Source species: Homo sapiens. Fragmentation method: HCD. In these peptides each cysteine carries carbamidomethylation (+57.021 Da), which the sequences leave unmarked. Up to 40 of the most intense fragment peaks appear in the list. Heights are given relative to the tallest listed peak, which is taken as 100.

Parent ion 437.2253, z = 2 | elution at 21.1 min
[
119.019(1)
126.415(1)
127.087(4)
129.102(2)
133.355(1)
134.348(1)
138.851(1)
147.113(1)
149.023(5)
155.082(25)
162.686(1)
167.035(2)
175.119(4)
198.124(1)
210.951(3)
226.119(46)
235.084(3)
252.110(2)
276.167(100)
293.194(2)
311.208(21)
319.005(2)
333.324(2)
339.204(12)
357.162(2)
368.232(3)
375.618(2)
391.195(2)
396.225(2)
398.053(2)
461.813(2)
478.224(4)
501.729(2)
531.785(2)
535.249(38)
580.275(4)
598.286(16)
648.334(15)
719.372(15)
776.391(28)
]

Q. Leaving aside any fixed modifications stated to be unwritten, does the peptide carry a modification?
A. No modifications to list.

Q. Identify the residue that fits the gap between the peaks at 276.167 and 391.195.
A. Subtraction gives 115.028, which matches the residue mass of aspartate (D) (115.027).

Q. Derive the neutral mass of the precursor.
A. 872.436 Da, from (m/z − 1.00728) × 2.

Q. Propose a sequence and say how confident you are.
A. PGALGSDTR
Reliability: firm
Other candidates: n/a

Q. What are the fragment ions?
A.
a2	127.09
b2	155.08
y1	175.12
a3	198.12
b3	226.12
y2	276.17
a4	311.21
b4	339.20
a5	368.23
y3	391.20
b5	396.23
y4	478.22
y5	535.25
b7-H2O	580.28
b7	598.29
y6	648.33
y7	719.37
y8	776.39